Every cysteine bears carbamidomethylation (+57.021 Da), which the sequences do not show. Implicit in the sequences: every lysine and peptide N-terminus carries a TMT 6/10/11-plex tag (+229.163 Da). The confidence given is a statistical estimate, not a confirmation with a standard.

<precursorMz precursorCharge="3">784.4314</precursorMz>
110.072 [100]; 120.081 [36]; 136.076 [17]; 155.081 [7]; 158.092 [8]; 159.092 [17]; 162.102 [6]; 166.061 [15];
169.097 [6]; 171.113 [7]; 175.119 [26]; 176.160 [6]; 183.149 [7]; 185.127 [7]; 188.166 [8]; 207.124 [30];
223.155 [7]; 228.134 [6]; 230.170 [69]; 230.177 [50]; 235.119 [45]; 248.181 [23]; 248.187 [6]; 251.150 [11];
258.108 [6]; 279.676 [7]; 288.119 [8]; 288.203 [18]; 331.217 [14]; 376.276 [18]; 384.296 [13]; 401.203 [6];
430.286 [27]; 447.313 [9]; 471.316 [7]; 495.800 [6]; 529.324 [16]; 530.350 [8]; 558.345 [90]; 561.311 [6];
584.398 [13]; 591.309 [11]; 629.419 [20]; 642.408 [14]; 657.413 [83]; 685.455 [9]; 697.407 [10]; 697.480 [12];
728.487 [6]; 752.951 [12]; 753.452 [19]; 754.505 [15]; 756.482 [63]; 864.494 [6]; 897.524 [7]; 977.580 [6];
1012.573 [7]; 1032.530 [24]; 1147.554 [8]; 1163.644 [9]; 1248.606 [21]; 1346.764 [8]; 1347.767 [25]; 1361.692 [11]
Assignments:
110.072 → imm(H)
158.092 → y1-17
159.092 → imm(W)
175.119 → y1
185.127 → int(AI)
207.124 → int(PH-28)
223.155 → int(HI-28)
228.134 → int(VQ)
230.170 → tag ion
235.119 → int(PH)
251.150 → int(HI)
258.108 → int(QE)
288.119 → int(TDA)
331.217 → b1
401.203 → int(ITDA)
430.286 → b2
495.800 → b7(2+)
530.350 → a3
558.345 → b3
591.309 → y4
629.419 → a4
657.413 → b4
728.487 → a5
756.482 → b5
1032.530 → y8
1147.554 → y9
1248.606 → y10
1361.692 → y11
Match: TVQVVPHITDAIQEWVMR [99%]
Theoretical neutral mass: 2350.2670 Da
Mass error: +2.3 ppm
Intensity explained: 62%
Bond coverage: 11 of 17
Taxon: Homo sapiens
Precursor neutral mass: 2350.272 Da
Residues whose order the peaks leave open: P6-H7, A11-E14, W15-M17

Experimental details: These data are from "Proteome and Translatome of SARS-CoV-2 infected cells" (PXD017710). Sample: Homo sapiens. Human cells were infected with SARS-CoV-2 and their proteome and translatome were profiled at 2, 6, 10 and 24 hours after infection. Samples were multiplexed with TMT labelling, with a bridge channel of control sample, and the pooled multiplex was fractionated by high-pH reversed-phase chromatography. Experimental condition: run type: fraction series; material: cells; fraction: 8. Proteolysis: trypsin. Instrument: Q Exactive HF, HCD.